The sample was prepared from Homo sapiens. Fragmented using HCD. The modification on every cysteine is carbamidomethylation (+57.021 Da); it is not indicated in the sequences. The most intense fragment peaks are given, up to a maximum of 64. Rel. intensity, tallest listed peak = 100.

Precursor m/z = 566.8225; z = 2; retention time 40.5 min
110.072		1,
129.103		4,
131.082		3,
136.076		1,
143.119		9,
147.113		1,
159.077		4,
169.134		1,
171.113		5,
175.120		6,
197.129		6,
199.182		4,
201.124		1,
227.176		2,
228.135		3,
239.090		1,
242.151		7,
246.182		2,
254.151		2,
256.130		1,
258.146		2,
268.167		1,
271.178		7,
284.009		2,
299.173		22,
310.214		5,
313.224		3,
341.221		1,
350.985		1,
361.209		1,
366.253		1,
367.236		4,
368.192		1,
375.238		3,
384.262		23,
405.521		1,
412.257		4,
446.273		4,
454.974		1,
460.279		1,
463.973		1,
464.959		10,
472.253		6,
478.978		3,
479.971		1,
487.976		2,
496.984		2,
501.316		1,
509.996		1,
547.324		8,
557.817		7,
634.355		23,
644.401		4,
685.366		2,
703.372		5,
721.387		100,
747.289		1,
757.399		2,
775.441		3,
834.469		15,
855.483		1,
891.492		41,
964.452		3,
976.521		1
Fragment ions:
- internal AS-CO, 131.082
- internal GL-CO, 143.119
- internal AS, 159.077
- internal GL, 171.113
- y1, 175.120
- internal IS, 201.124
- internal GLG, 228.135
- b3, 242.151
- internal GIS, 258.146
- y2-NH3, 271.178
- b4, 299.173
- internal GLGI, 341.221
- y3, 375.238
- a5, 384.262
- b5, 412.257
- y4, 446.273
- y5, 547.324
- p-H2O^2+, 557.817
- y6, 634.355
- y7-H2O, 703.372
- y7, 721.387
- y8, 834.469
- y9, 891.492
Peptide: AGLGISSTASLR, 99%
PTMs: none | Monoisotopic mass: 1131.6248 Da | Precursor mass error: +5.0 ppm | Intensity explained: 75% | Bond coverage: 8 of 11 | Residues whose order the peaks leave open: A1-L3, S10-L11